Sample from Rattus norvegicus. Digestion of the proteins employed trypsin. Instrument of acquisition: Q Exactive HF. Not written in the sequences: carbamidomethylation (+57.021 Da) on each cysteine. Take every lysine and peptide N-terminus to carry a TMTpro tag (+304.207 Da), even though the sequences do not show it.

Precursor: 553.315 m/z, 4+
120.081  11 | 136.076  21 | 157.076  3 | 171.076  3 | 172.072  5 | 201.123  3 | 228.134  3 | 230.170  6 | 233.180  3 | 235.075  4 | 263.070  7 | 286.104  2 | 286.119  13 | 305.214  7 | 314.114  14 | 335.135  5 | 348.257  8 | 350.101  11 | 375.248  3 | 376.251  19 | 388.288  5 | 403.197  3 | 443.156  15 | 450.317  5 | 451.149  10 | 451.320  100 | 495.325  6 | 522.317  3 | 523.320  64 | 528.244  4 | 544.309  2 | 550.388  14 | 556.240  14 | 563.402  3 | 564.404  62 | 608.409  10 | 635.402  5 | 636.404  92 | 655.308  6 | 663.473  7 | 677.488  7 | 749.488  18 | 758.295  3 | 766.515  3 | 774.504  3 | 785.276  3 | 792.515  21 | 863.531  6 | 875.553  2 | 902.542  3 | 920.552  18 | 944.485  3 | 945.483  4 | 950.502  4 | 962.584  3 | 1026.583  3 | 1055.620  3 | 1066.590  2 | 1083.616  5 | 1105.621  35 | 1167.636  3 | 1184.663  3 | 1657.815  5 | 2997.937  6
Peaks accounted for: 451.320 y1 +K, 564.404 y2 +L, 677.488 y3 +L, 792.515 y4 +D, 1026.583 y6 +SM[+15.9949], 376.251 b1 +A, 523.320 b2 +F, 636.404 b3 +L, 749.488 b4 +I, 863.531 b5 +N, 920.552 b6 +G, 1083.616 b7 +Y, 1184.663 b8 +T, 774.504 y4-H2O, 875.553 y5-CH4SO, 962.584 y6-CH4SO, 902.542 b6-H2O, 1066.590 b7-NH3, 1167.636 b8-NH3, 348.257 a1, 495.325 a2, 608.409 a3, 1055.620 a7, 1105.621 parent²⁺, 172.072 int NG, 228.134 int IN, 235.075 int SM[+15.9949], 263.070 int M[+15.9949]D, 335.135 int NGY, 350.101 int SM[+15.9949]D, 451.149 int TSM[+15.9949]D, 120.081 imm F, 136.076 imm Y, 305.214 cleaved tag
Best match: AFLINGYTSM[+15.9949]DLLK (prob. 0.99)
Formula: C89[13C]14H166N18[15N]4O28S | Monoisotopic mass: 2209.2314 Da | Matched intensity: 78% | Bond coverage: 12 of 13